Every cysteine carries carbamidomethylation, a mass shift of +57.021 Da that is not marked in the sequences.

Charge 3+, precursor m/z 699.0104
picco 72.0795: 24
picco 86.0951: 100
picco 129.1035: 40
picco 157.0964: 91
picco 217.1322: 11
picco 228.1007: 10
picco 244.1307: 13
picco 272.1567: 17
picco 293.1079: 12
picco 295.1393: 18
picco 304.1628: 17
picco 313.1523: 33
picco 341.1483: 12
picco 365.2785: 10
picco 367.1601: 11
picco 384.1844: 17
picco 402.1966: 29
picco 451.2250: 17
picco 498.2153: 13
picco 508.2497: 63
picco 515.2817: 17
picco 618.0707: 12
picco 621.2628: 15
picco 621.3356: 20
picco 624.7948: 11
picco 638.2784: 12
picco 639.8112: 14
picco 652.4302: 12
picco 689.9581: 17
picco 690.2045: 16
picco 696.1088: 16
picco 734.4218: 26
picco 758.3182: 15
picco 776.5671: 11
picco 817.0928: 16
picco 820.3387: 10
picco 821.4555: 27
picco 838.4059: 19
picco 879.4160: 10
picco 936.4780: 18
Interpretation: [Carbamyl]-LSSALSDLEEADSLIGFER - 90%
Monoisotopic mass: 2094.0117 Da; Precursor mass error: -1.1 ppm; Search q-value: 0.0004; Residues the ladder does not order: S3-A4, S6-A11, E18-R19
Peak labels:
- 86.0951: immonium L/I
- 129.1035: a1+
- 157.0964: b1+
- 244.1307: b2+
- 304.1628: y2+
- 313.1523: b3-H2O+
- 384.1844: b4-H2O+
- 402.1966: b4+
- 451.2250: y3+
- 508.2497: y4+
- 515.2817: b5+
- 621.3356: y5+
- 624.7948: y11-NH3++
- 734.4218: y6+
- 821.4555: y7+
- 838.4059: y15-H2O++
- 936.4780: y8+

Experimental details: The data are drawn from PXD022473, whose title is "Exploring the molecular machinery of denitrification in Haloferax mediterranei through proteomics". Sample from Haloferax mediterranei ATCC 33500. The proteins underwent trypsin digestion. The fragmentation method was CID.